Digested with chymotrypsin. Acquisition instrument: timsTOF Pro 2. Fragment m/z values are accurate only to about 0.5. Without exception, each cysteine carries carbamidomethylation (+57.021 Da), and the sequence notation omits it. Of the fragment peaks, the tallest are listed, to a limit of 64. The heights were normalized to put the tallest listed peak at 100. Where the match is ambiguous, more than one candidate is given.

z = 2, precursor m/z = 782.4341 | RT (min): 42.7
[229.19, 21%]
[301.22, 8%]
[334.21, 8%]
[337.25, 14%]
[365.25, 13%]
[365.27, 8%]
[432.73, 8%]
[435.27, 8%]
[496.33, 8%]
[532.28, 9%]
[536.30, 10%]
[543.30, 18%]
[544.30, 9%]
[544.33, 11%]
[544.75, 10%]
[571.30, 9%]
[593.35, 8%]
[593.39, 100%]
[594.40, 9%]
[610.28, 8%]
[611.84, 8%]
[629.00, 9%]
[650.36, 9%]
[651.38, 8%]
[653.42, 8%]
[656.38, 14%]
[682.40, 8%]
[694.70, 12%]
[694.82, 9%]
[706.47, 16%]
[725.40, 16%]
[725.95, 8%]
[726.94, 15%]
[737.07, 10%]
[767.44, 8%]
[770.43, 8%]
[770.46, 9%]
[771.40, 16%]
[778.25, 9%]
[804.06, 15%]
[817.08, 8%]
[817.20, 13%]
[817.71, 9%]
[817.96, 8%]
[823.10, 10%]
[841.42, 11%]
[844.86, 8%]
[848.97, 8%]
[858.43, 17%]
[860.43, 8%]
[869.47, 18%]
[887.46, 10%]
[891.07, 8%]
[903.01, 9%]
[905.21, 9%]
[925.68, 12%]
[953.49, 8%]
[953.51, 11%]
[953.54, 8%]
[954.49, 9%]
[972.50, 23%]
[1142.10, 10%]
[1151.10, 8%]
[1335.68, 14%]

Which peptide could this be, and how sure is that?
LSDNLLDSIPGPLPL [0.99]

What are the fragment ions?
m/z 593.39: y6
m/z 229.19: y2
m/z 543.30: b5
m/z 858.43: b8
m/z 771.40: b7
m/z 706.47: y7
m/z 1335.68: b13
m/z 656.38: b6
m/z 841.42: b8-17
m/z 953.51: b9-18
m/z 594.40: y6 M+1
m/z 496.33: y5

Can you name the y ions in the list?
y2, y5, y6 and y7.